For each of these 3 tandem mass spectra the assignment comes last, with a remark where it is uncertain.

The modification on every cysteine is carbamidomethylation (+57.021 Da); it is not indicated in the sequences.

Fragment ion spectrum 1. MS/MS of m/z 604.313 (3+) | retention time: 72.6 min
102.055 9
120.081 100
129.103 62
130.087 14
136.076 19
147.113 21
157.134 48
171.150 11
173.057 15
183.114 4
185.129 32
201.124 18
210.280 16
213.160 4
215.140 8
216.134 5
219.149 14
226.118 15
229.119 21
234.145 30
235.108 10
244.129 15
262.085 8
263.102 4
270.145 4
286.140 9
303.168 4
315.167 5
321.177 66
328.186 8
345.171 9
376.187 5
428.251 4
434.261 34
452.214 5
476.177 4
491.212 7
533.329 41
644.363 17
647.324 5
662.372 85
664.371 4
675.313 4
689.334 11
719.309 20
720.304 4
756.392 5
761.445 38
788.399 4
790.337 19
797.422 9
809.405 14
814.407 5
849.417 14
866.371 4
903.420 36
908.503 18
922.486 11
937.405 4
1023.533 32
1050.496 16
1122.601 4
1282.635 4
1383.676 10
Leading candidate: IADKTCVDFVEVLSSK
Confidence: near certain
Not ruled out: n/a
Chemical formula: C79H131N19O27S
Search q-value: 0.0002
Precursor neutral mass: 1809.917 Da
Annotated peaks: 147.11 [y1]; 234.15 [y2]; 321.18 [y3]; 434.26 [y4]; 533.33 [y5]; 662.37 [y6]; 761.45 [y7]; 908.50 [y8]; 1023.53 [y9]; 1122.60 [y10]; 1282.64 [y11]; 1383.68 [y12]; 756.39 [y13++]; 849.42 [y15++]; 185.13 [b2]; 428.25 [b4]; 689.33 [b6]; 345.17 [b6++]; 788.40 [b7]; 903.42 [b8]; 452.21 [b8++]; 1050.50 [b9]; 129.10 [y1-H2O]; 130.09 [y1-NH3]; 216.13 [y2-H2O]; 303.17 [y3-H2O]; 644.36 [y6-H2O]; 157.13 [a2]; 183.11 [LS-H2O internal]; 201.12 [LS internal]; 213.16 [VL internal]; 229.12 [VE internal]; 235.11 [DF-CO internal]; 244.13 [DK internal]; 262.09 [TC internal]; 263.10 [DF internal]; 315.17 [ADK internal]; 328.19 [VEV internal]; 376.19 [FVE internal]; 476.18 [TCVD internal]; 491.21 [DFVE internal]; 102.06 [Imm-E]; 120.08 [Imm-F]

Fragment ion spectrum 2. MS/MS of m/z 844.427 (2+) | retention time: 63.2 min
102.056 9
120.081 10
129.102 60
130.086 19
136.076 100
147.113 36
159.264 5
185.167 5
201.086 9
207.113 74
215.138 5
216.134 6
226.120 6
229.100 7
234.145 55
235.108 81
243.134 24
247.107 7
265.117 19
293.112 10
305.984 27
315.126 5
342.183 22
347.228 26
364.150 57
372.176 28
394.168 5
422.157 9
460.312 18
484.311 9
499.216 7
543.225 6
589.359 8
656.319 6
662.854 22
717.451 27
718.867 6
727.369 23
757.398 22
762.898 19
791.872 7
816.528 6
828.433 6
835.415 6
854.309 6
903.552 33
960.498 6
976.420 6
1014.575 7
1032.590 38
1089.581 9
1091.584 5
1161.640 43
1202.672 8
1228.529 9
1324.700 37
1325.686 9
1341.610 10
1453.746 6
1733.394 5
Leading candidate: YAEYEESVKEILSK
Confidence: near certain
Not ruled out: n/a
Chemical formula: C76H118N16O27
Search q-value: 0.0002
Precursor neutral mass: 1686.839 Da
Annotated peaks: 147.11 [y1]; 234.15 [y2]; 347.23 [y3]; 460.31 [y4]; 589.36 [y5]; 717.45 [y6]; 816.53 [y7]; 903.55 [y8]; 1032.59 [y9]; 1161.64 [y10]; 1324.70 [y11]; 662.85 [y11++]; 1453.75 [y12]; 727.37 [y12++]; 762.90 [y13++]; 235.11 [b2]; 364.15 [b3]; 1228.53 [b10]; 1341.61 [b11]; 129.10 [y1-H2O]; 130.09 [y1-NH3]; 216.13 [y2-H2O]; 1014.58 [y9-H2O]; 718.87 [y12-NH3++]; 854.31 [b7-H2O]; 207.11 [a2]; 835.42 [precursor-H2O++]; 201.09 [AE internal]; 215.14 [EI-CO internal]; 243.13 [EI internal]; 265.12 [EY-CO internal]; 293.11 [EY internal]; 422.16 [EYE internal]; 484.31 [KEIL internal]; 102.06 [Imm-E]; 136.08 [Imm-Y]

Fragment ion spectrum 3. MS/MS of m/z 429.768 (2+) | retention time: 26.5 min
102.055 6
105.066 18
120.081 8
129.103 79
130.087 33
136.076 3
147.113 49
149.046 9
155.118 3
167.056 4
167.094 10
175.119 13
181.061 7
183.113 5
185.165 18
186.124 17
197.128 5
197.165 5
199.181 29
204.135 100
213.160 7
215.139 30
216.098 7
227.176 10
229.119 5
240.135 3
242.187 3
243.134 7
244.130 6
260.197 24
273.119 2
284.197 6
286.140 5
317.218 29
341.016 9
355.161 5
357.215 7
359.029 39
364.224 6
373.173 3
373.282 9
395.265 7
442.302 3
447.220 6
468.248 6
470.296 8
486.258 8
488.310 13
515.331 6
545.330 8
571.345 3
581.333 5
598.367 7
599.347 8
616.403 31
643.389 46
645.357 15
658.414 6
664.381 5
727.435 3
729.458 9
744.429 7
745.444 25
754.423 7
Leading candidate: LEKDLLK
Confidence: toss-up
Not ruled out: LEKDILK (toss-up)
The I/L forms fit the peaks equally well.
Precursor neutral mass: 857.521 Da
Annotated peaks (first sequence): 147.11 [y1]; 260.20 [y2]; 373.28 [y3]; 488.31 [y4]; 616.40 [y5]; 745.44 [y6]; 243.13 [b2]; 486.26 [b4]; 599.35 [b5]; 129.10 [y1-H2O]; 130.09 [y1-NH3]; 242.19 [y2-H2O]; 470.30 [y4-H2O]; 727.44 [y6-H2O]; 364.22 [y6-H2O++]; 468.25 [b4-H2O]; 581.33 [b5-H2O]; 215.14 [a2]; 571.35 [a5]; 355.16 [EKD-H2O internal]; 357.22 [KDL internal]; 373.17 [EKD internal]; 102.06 [Imm-E]

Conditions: The sample comes from Clostridioides difficile 630. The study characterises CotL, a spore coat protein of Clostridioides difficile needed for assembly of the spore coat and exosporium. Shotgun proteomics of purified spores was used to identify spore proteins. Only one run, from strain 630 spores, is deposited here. Recorded for this sample: strain: 630; material: spores; extract: total spore proteins, urea 8 M. The protease used was trypsin. How were the spectra acquired? On Q Exactive HF, using HCD.